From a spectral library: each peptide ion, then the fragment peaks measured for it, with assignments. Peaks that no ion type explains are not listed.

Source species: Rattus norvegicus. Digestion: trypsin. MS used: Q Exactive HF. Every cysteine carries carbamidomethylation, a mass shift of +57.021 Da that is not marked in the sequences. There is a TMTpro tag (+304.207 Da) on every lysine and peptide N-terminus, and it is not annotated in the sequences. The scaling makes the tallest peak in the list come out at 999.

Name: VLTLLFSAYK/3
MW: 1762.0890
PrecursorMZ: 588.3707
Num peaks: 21
120.081 685 Imm-F
136.076 178 Imm-Y
207.113 45 int(FS-CO)
217.097 88 int(FS-H2O)
235.108 34 int(FS)
305.214 219 whole tag
376.288 46 a(1)
404.283 188 b(1)
451.320 539 y(1)
517.367 251 b(2)
600.404 368 b(3)-H2O
614.383 599 y(2)
618.414 544 b(3)
685.420 217 y(3)
703.503 66 a(4)
713.488 344 b(4)-H2O
731.498 999 b(4)
772.453 256 y(4)
816.587 29 a(5)
844.582 519 b(5)
919.520 88 y(5)
How sure: high, 99%